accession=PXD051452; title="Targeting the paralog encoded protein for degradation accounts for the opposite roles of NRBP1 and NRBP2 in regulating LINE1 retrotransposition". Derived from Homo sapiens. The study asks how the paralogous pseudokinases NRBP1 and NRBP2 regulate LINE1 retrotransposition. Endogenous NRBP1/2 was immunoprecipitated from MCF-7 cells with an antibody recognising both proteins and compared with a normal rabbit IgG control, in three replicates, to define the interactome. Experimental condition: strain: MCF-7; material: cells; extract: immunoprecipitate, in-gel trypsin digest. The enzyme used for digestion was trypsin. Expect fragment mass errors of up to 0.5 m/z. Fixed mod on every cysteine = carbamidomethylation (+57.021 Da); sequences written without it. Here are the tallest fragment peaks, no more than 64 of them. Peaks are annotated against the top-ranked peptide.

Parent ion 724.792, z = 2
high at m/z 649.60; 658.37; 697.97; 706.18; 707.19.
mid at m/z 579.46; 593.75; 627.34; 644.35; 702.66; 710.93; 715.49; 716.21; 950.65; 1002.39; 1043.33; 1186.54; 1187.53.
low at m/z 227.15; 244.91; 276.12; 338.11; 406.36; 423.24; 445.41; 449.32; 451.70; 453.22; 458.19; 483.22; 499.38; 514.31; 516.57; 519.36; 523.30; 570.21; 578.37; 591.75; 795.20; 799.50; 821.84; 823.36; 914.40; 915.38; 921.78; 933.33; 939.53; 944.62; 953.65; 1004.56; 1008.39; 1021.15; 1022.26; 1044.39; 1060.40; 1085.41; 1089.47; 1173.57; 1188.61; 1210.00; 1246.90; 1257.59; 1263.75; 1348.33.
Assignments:
| m/z | ion |
|---|---|
| 406.36 | y3 |
| 1021.15 | y10 |
| 499.38 | b6 |
| 627.34 | b8 |
| 799.50 | b10 |
| 914.40 | b11 |
| 1043.33 | b12 |
| 1186.54 | b13 |
| 593.75 | b13++ |
| 658.37 | b14++ |
| 1060.40 | y11-H2O |
| 716.21 | p-H2O++ |
| 1044.39 | b12 13C |
Likeliest peptide: KGQGGAGAGDDEE(me)ED 85%
PTMs: methylation on E13
Chemical formula: C55H85N17O29
Calculated mass: 1447.5699 Da
Matched intensity: 24%
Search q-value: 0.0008
From protein: Small ribosomal subunit protein uS4 (RPS9, P46781)
Residues: 180-194
Residues the ladder does not order: K1-G5, G7-A8, G9-D10